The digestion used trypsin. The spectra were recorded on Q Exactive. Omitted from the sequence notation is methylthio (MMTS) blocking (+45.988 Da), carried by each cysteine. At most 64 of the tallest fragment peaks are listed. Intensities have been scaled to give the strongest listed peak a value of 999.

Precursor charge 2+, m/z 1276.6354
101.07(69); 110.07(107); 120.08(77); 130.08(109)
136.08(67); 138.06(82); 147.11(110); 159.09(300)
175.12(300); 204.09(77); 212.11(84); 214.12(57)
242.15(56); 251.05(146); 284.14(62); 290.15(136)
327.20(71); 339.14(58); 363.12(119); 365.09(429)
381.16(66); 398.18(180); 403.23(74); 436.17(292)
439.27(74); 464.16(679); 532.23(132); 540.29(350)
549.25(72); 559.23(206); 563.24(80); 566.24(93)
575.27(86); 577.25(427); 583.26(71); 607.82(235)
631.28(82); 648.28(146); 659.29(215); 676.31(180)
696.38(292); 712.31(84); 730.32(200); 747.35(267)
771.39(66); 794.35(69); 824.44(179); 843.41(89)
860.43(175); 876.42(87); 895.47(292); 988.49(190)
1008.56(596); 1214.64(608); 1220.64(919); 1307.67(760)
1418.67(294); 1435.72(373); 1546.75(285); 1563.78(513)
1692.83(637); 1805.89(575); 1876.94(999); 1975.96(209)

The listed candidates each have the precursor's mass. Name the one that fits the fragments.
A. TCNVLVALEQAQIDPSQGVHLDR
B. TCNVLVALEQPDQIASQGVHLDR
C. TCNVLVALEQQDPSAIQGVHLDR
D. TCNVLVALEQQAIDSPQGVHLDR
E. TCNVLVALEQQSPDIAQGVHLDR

E (TCNVLVALEQQSPDIAQGVHLDR). b and y ions with a match: 18 for A, 18 for B, 20 for C, 19 for D and 22 for E.

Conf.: very strong, 99%
Peak labels: 101.07 imm(Q); 110.07 imm(H); 175.12 y1; 214.12 internal NV; 251.05 b2; 290.15 y2; 327.20 internal NVL; 363.12 internal CNV; 365.09 b3; 403.23 y3; 436.17 a4; 464.16 b4; 540.29 y4; 549.25 a5; 559.23 b5-H2O; 577.25 b5; 659.29 b6-NH3; 676.31 b6; 696.38 y6; 730.32 b7-NH3; 747.35 b7; 824.44 y7; 843.41 b8-NH3; 860.43 b8; 895.47 y8; 1008.56 y9; 1220.64 y11; 1307.67 y12; 1435.72 y13; 1546.75 y14-NH3; 1563.78 y14; 1692.83 y15; 1805.89 y16; 1876.94 y17